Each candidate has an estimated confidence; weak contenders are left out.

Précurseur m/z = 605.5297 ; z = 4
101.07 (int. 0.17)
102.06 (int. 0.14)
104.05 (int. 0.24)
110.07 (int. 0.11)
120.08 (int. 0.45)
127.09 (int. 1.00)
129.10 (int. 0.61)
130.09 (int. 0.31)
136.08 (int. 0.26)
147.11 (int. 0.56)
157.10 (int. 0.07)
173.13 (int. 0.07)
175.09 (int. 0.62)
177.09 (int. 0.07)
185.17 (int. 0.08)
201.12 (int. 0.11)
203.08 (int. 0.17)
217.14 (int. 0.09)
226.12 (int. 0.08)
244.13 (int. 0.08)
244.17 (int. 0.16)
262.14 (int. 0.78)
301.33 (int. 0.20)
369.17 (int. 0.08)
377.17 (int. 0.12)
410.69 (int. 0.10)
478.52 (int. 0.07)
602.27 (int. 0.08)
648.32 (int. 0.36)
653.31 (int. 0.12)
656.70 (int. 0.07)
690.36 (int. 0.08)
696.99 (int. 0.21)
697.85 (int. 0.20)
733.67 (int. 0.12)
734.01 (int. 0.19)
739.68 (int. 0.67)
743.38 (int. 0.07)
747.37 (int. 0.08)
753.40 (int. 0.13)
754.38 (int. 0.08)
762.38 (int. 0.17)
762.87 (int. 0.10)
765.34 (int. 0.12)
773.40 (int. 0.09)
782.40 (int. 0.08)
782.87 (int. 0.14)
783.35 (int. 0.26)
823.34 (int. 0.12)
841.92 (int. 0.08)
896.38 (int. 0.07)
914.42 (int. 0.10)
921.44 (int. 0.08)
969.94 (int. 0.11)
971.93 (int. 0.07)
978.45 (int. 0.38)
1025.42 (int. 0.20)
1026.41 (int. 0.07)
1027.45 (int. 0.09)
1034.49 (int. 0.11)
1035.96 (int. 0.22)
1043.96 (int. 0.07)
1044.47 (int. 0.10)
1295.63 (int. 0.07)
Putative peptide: AMQDRYMEVSGNLRDLYDDK (99%)
Monoisotopic mass: 2418.0944 Da
Intensity explained: 53%
Protein match: Splicing factor 3A subunit 3 (Sf3a3, Q9D554)
Observed mass: 2418.090 Da
Fragment assignments:
101.07 imm. Q
102.06 imm. E
104.05 imm. M
129.10 y1-H2O
130.09 y1-NH3
136.08 imm. Y
147.11 y1
175.09 a2
203.08 b2
244.13 y2-H2O
262.14 y2
377.17 y3
602.27 b5
648.32 y11++
653.31 y5
696.99 y17+++
697.85 y12++
739.68 y18+++
765.34 b6
783.35 y19+++
896.38 b7
1025.42 b8
1295.63 y11

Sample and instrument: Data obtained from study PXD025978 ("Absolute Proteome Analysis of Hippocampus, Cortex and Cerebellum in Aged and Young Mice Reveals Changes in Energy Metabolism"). Sample source (organism): Mus musculus. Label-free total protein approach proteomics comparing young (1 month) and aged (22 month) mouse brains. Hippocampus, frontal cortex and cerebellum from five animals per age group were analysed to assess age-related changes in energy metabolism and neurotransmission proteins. Experimental condition: strain: C57BL/10J; extract: SDS lysate, MED FASP LysC and trypsin digest. The protease here was trypsin. Fragment spectra were generated by HCD and measured on Q Exactive HF.